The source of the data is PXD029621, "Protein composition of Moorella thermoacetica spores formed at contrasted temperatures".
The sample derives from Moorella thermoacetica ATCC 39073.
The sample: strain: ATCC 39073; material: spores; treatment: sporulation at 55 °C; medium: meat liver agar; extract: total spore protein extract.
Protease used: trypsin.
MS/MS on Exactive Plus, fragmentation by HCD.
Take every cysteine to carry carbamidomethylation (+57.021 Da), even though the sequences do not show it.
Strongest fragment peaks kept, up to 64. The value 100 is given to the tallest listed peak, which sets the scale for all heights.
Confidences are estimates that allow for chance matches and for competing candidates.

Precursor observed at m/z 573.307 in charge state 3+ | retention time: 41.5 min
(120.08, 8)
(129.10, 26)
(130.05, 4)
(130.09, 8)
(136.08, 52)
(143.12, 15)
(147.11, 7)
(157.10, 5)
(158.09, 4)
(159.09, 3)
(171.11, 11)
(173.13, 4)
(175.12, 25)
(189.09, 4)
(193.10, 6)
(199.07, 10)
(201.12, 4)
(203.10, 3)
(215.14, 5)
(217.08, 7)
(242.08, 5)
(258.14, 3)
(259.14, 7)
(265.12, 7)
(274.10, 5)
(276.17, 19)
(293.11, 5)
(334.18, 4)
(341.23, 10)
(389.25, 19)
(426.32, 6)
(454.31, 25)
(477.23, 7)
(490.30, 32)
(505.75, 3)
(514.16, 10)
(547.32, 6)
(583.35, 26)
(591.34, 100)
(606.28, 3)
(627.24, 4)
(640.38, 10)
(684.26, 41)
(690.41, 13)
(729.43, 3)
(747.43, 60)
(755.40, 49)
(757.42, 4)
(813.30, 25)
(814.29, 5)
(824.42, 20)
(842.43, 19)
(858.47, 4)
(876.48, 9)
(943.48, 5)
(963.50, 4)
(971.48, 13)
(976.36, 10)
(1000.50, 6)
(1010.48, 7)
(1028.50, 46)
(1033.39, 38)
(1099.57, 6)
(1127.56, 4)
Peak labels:
175.12,y1+
276.17,y2+
389.25,y3+
490.30,y4+
591.34,y5+
690.41,y6+
747.43,y7+
876.48,y8+
963.50,y9+
341.23,b3+
454.31,b4+
583.35,b5+
640.38,b6+
755.40,b7+
842.43,b8+
971.48,b9+
1028.50,b10+
1127.56,b11+
158.09,y1-NH3+
259.14,y2-NH3+
858.47,y8-H2O+
824.42,b8-H2O+
477.23,b9-H2O++
1010.48,b10-H2O+
505.75,b10-H2O++
426.32,a4+
943.48,a9+
1000.50,a10+
1099.57,a11+
129.10,internal GV-CO
157.10,internal GV
173.13,internal VT-CO
189.09,internal SE-CO
199.07,internal SE-H2O
201.12,internal VT
203.10,internal TT
215.14,internal TL
217.08,internal SE
258.14,internal GVT
274.10,internal SEG
Assignment: RALLEGDSEGVTTLTR
Confidence in the match: confident
Modifications: none; Molecular formula: C71H124N22O27; Calculated mass: 1716.9006 Da; Bonds covered: 13 of 15; Precursor neutral mass: 1716.899 Da; Stretches of unproven order: R1-L3